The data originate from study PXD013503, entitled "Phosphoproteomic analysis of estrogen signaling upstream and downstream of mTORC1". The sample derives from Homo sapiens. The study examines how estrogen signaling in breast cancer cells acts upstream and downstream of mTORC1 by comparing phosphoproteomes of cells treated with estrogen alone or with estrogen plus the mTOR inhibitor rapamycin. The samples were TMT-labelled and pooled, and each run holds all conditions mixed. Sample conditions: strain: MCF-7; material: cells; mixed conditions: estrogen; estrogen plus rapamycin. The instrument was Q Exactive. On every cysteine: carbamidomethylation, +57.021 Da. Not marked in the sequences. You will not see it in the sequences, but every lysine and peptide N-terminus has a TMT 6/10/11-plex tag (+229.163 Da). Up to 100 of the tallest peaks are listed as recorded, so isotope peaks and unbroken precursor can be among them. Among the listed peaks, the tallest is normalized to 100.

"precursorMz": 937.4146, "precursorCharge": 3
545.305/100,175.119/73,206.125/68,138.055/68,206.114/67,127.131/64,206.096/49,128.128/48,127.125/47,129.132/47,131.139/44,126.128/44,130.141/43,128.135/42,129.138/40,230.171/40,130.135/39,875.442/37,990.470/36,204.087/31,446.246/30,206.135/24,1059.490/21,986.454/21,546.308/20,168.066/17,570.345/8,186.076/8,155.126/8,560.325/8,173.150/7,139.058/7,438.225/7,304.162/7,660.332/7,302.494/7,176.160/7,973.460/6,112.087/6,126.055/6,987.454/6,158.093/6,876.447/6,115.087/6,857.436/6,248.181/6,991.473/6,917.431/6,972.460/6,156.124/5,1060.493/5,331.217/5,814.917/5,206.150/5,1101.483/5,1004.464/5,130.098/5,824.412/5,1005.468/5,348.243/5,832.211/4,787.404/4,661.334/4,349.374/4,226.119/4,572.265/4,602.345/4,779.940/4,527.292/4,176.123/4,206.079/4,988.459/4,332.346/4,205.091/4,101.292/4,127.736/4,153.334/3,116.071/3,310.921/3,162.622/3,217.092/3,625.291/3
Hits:
#1 TDRGTDDS[+79.9663]PKDS[+79.9663]QEDLQER [confident, 99%]
Modified residues: phosphorylation on S8 and phosphorylation on S12
Theoretical neutral mass: 2809.2210 Da
Precursor mass error: +0.3 ppm
Intensity explained: 66%
Precursor neutral mass: 2809.222 Da
Matched peaks:
m/z 175.119: y1
m/z 304.162: y2
m/z 545.305: y4
m/z 660.332: y5
m/z 917.431: y7
m/z 331.217: b1
m/z 446.246: b2
m/z 602.345: b3
m/z 875.442: b6
m/z 438.225: b6 2+
m/z 990.470: b7
m/z 158.093: y1-NH3
m/z 527.292: y4-H2O
m/z 986.454: y8-H3PO4
m/z 1101.483: y9-H3PO4
m/z 857.436: b6-H2O
m/z 972.460: b7-H2O
m/z 1059.490: b8-H3PO4
m/z 814.917: b11-H3PO4 2+
m/z 570.345: int PKD
m/z 112.087: R-NH3 immonium
m/z 230.171: cleaved tag
m/z 126.128: tag reporter
m/z 127.125: tag reporter
m/z 127.131: tag reporter
m/z 128.128: tag reporter
m/z 128.135: tag reporter
m/z 129.132: tag reporter
m/z 129.138: tag reporter
m/z 130.135: tag reporter
m/z 130.141: tag reporter
m/z 131.139: tag reporter
m/z 176.123: y1 M+1
m/z 546.308: y4 M+1
m/z 661.334: y5 M+1
m/z 876.447: b6 M+1
m/z 973.460: b7-H2O M+1
m/z 987.454: y8-H3PO4 M+1
m/z 988.459: y8-H3PO4 M+2
m/z 991.473: b7 M+1
m/z 1060.493: b8-H3PO4 M+1